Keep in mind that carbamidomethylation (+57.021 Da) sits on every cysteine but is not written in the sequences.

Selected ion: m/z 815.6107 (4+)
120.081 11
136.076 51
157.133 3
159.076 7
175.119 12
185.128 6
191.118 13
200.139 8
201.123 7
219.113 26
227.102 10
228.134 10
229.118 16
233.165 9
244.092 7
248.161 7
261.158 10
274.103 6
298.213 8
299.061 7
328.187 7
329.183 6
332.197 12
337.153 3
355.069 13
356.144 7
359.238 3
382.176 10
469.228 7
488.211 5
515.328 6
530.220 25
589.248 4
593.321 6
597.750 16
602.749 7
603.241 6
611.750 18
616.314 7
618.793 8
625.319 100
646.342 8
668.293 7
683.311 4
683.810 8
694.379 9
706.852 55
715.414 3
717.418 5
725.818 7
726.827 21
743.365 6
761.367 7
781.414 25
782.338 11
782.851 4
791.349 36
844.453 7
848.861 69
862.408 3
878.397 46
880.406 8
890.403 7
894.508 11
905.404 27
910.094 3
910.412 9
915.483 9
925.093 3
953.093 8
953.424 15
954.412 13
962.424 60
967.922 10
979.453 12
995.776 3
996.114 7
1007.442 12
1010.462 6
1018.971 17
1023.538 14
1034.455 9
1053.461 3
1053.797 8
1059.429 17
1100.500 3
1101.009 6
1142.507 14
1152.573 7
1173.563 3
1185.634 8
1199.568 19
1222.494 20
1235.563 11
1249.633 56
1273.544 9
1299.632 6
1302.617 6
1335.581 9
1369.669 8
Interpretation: TGDQEERQDYINLDESEAAAFDDEWRR at M+1 - strong, 90%
Chemical formula: C136H200N40O54
Calculated monoisotopic mass: 3257.4134 Da
Intensity explained: 39%
Bond coverage: 15 of 26
Source protein: Myeloid leukemia factor 2 (MLF2, Q15773)
Location: 172-198
Organism: Homo sapiens
Neutral mass: 3258.414 Da (M+1 peak)
Order taken from the database: T1-G2, E5-D9, A18-D22, E24-R26
Ion assignments: 848.861 = y14^2, 962.424 = y16^2, 136.076 = Imm-Y, 791.349 = y13^2, 905.404 = y15^2, 530.220 = b9^2, 726.827 = y12^2, 1222.494 = b10, 611.750 = b10^2, 1059.429 = b9, 1018.971 = y17^2, 953.424 = y16-H2O^2, 175.119 = y1, 120.081 = Imm-F, 782.338 = y13-H2O^2, 1335.581 = b11, 646.342 = y4, 953.093 = y23^3, 618.793 = y10^2, 683.810 = y11^2 M+1, 668.293 = b11^2, 602.749 = b10-H2O^2, 761.367 = y5, 996.114 = y24^3 M+1, 159.076 = b2, 274.103 = b3, 1101.009 = y18^2 M+1, 1010.462 = y17-NH3^2, 603.241 = b10-NH3^2, 683.311 = y11^2, 1100.500 = y18^2, 995.776 = y24^3

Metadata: The specimen is from Homo sapiens. The proteins were cleaved with trypsin. MS/MS fragmentation: HCD.